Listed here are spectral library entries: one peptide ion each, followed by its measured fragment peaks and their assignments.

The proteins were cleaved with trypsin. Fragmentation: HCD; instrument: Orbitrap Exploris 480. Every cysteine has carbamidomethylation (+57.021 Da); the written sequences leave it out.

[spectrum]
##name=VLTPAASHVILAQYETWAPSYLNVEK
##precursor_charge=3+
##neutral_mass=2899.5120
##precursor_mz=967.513
  peak_mz    RA [%] Annotation
  949.498       100        y8
 1020.536        41        y9
  159.092        32     imm W
  213.160        29        b2
  136.076        27     imm Y
  185.165        22        a2
  989.572        19       b10
 1206.613        15       y10
 1173.699        15       b12
 1301.758        14       b13
 1102.662        14       b11
  235.144        14
  674.350        13 internal PSYLNV
  263.139        12
  489.268        12        y4
 1307.661        12       y11
 1116.557        12
  475.253        12      y8++
 1215.626        11
  777.426        11        b8
  314.208        11        b3
  876.490        10        b9
  988.557        10
 1017.487        10
  918.418         9
  602.356         9        y5
  575.284         8 internal PSYLN
  676.378         8
  789.462         8
  932.481         8    y8-NH3
  860.498         8
  130.065         7
  376.150         7 internal YET-H2O
  293.113         7 internal YE
  563.296         7 internal PAASHV
  852.448         7        y7
  228.980         7
  961.549         6
  348.155         6 internal PSY
  877.511         6
 1676.907         6   b16-H2O
  765.415         6        y6
  890.513         6
  200.102         6 internal AQ
  394.161         6 internal YET
 1089.599         6
  358.162         6
 1436.711         5       y12
 1280.659         5
 1677.883         5   b16-NH3
  288.134         5 internal TW
  276.155         5        y2
  691.361         5
 1429.713         5
  803.396         5
  215.139         5 internal LT
  576.309         4
 1593.869         4       b15
  494.778         4
  260.141         4 internal TW-CO
  682.359         4
 1381.708         4
  464.220         4
  640.834         4
 1464.802         4
  421.171         4 internal QYE
  719.359         4
 1558.763         4
  375.224         4        y3
  931.995         4 b17-H2O++
 1671.860         4
  292.129         4 internal QY
  745.388         4
  646.340         4
  620.296         4
  147.113         4        y1
  545.307         4
 1694.906         3       b16
 1672.840         3
  664.342         3
 1151.625         3
  759.411         3    b8-H2O
  627.294         3
  642.379         3 b13-H2O++
  931.481         3    y8-H2O
  330.143         3 internal PSY-H2O
 1599.758         3       y13
  558.257         3
  732.899         3
 1003.558         3
 1314.673         3
  755.352         3
  461.240         3 internal PSYL
  376.223         3
  258.149         3
  651.388         3     b13++
 1363.699         3
  391.198         3 internal YLN
  132.081         3
  775.394         3
Confidence in the match: secure, 99%

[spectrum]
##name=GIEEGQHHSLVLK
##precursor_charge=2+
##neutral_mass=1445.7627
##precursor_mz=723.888
  peak_mz    RA [%] Annotation
  143.118       100        a2
  260.197        64        y2
  147.113        62        y1
  129.102        47    y1-H2O
 1187.580        47       b11
  544.759        44     b10++
  171.113        44        b2
  594.294        40     b11++
  530.762        30
  696.440        30        y6
  130.086        28    y1-NH3
  833.498        28        y7
 1018.583        28        y9
  488.217        28      b9++
 1088.511        27       b10
  638.836        25     y11++
  888.405        23
  860.408        23
  574.313        22     y10++
 1276.663        21       y11
  580.296        21
 1089.533        21
  559.382        20        y5
  715.382        19   p-NH3++
  714.883        18   p-H2O++
 1147.619        18       y10
  751.337        17        b7
 1300.665        16       b12
  535.754        16 b10-H2O++
  629.830        16 y11-H2O++
  300.155        16        b3
  359.265        16        y3
  975.428        14        b9
  509.799        13      y9++
  988.507        11
  242.186        11    y2-H2O
 1070.501        11   b10-H2O
  650.835        11     b12++
  565.309        11 y10-H2O++
 1017.472        11
  259.092         9 internal EE
 1159.589         9       a11
  759.390         9
 1090.554         8
 1130.565         8
  479.211         7  b9-H2O++
  731.371         7
  244.129         7
 1258.655         7   y11-H2O
  472.349         7        y4
 1001.522         7
 1060.517         7       a10
  521.756         6
  706.366         6
 1169.571         6   b11-H2O
  585.291         6 b11-H2O++
  872.477         6
  565.801         6 y10-NH3++
 1129.610         6   y10-H2O
  429.196         6        b4
  437.253         6 internal HSLV
  918.407         6
  695.382         6     y12++
  957.416         5    b9-H2O
  602.327         5
  961.558         5        y8
  459.707         5
  185.165         5
  999.468         5
  417.252         5      y7++
  900.396         5
  550.336         5
  509.241         4
  673.852         4
  444.707         4
  486.233         4
 1160.561         4
  660.319         4
  714.373         4
  503.256         4
  241.081         4 internal EE-H2O
  201.123         4 internal SL
  715.872         4
  315.129         4 internal EGQ
  687.391         4
  175.119         4
  718.286         4
  230.149         4
  636.837         4
 1318.683         4
  733.327         4    b7-H2O
  450.704         3
  157.097         3
  474.219         3
  789.362         3
  460.202         3 internal GQHH
  805.319         3
  465.707         3
  300.192         3 internal SLV
  228.979         3
Confidence in the match: secure, 99%

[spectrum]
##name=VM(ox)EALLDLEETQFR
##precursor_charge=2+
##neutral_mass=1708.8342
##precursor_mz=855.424
  peak_mz    RA [%] Annotation
 1010.598       100
  120.081        46     imm F
  267.149        40
  592.293        31
 1195.715        26
 1151.575        25
  166.086        24
 1296.760        23
  295.144        22
  705.378        22
  804.445        22
 1038.491        20
 1160.612        17
  685.435        17
 1464.748        16
 1264.664        16
  436.204        15
  270.145        15
 1037.489        14        y8
 1150.573        13        y9
  247.110        12        b2
  703.376        12
 1289.669        11
  169.097        11
 1335.701        11
  234.144        10
  376.154        10        b3
 1045.586        10
  129.102        10
  175.119        10        y1
  923.467         9
  917.530         9
 1465.717         9
  424.187         8
  277.119         8
  847.980         8
 1443.827         8
 1138.697         8
  772.941         8
  447.188         8        b4
 1418.706         7
  228.993         7
  277.085         7
  809.388         6        y6
  186.124         6
  922.462         6        y7
  800.457         6
  399.202         6
  500.246         6
 1263.656         6       y10
  252.134         6
  988.571         6
  348.122         6
  810.374         6
  249.123         6
  535.277         5
  259.093         5
  230.084         5
  557.272         5
  913.535         5
  141.102         5
 1028.533         5
  680.342         5        y5
  518.260         5
  287.171         4
  484.167         4
  417.212         4
  572.350         4
  456.243         4
  228.961         4
  389.217         4
  808.464         4
  371.207         4
  551.291         4        y4
 1334.690         3       y11
  722.417         3
 1271.649         3
  575.287         3
  349.172         3
 1463.739         3       y12
  406.165         3
  461.209         3
  472.242         3
 1400.697         3
  183.113         3  b2-CH4SO
 1544.877         3
  244.092         2
 1159.632         2
  355.125         2
  357.175         2
  221.128         2
  241.083         2
  823.931         2
  341.216         2
  383.194         2  b4-CH4SO
  838.974         2
  574.287         2
  468.207         2
  561.274         2
  553.230         2
Confidence in the match: secure, 99%

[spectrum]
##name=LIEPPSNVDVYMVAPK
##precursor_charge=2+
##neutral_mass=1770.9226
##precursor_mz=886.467
  peak_mz    RA [%] Annotation
  708.863       100     y13++
  244.165        47        y2
  199.180        40        a2
  227.176        22        b2
 1416.720        19       y13
  315.202        17        y3
 1173.560        17
 1319.667        17       y12
 1003.457        13
  922.469        12        y8
  660.336        12     y12++
 1102.521        11
  872.417        10
  708.372         7        y6
  226.155         7    y2-H2O
  610.285         7 internal PPSNVD
 1021.530         7        y9
  147.113         6        y1
 1222.609         6       y11
  129.102         6    y1-H2O
  228.967         5
  561.285         5
  209.091         5 internal EP-H2O
  181.098         5
  299.136         5 internal PSN
  807.446         5        y7
  495.257         4 internal PPSNV
  136.076         4     imm Y
 1135.565         4
  199.108         4 internal EP-CO
  545.313         4        y5
  414.273         4        y4
  560.291         3
 1076.518         3
 1074.528         3
  513.233         3 internal PSNVD
  606.291         3
 1004.474         3
  157.098         3 internal PS-CO
  608.278         3
 1145.572         3
 1022.547         3
 1103.546         3
  227.104         3 internal EP
  356.220         3        b3
  396.192         3
  228.999         3
  564.288         3
  559.285         3 y10-H2O++
 1545.772         2       y14
  906.418         2
  306.148         2
  281.125         2 internal PSN-H2O
  820.387         2
  708.700         2
  130.086         2    y1-NH3
  398.207         2 internal PSNV
  120.081         2
  868.474         2
  175.119         2
  502.237         2
  611.298         2
  507.225         2
 1189.613         2
  244.198         2
  869.508         2
  243.134         2 internal IE
  489.214         2
  691.347         2    y6-NH3
  679.321         2
  775.372         2
  169.097         2 internal AP
  858.448         2
  282.146         2 internal PPS
  612.293         2
  436.714         1
 1302.651         1   y12-NH3
  681.352         1
  185.093         1 internal PS
  692.337         1
  592.278         1
  708.727         1
  394.184         1
  338.210         1    b3-H2O
  927.463         1
  642.320         1
  699.864         1 y13-H2O++
  368.187         1
  228.135         1
  213.160         1
  984.482         1
 1527.792         1
  370.208         1
  146.633         1
  615.357         1
  201.123         1
  986.442         1
  977.470         1
  378.170         1
  582.308         1
Confidence in the match: secure, 99%